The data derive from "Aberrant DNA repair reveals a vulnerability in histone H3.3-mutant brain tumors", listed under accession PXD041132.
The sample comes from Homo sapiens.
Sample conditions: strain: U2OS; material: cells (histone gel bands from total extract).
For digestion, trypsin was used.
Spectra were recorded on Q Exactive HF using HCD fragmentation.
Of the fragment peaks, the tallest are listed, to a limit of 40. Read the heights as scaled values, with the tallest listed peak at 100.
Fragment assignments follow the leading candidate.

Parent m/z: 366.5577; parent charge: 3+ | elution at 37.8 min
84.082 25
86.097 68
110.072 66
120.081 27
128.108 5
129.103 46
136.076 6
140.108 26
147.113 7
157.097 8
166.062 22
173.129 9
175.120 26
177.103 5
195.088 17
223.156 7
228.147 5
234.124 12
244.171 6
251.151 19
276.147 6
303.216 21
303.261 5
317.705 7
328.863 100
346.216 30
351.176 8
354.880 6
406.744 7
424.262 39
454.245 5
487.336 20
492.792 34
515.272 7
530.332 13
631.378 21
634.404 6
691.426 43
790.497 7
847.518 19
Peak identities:
y1: 175.120
y2: 303.216
y3: 487.336
y3(2+): 244.171
y4: 634.404
y4(2+): 317.705
y5: 691.426
y5(2+): 346.216
y6: 790.497
y7: 847.518
y7(2+): 424.262
y8(2+): 492.792
y8(3+): 328.863
b2: 251.151
a2: 223.156
GV-CO internal: 129.103
GV internal: 157.097
HG internal: 195.088
HGVG internal: 351.176
K-NH3 immonium: 84.082
L/I immonium: 86.097
H immonium: 110.072
F immonium: 120.081
Assignment: IHGVGFK(prop)KR
Estimated probability: 0.85
Formula: C51H84N16O11
Calculated mass: 1096.6505 Da
Precursor mass error: +0.7 ppm
Protein match: Large ribosomal subunit protein eL31 (RPL31, P62899)
Location: 33-41
Species: Homo sapiens
Stretches of unproven order: none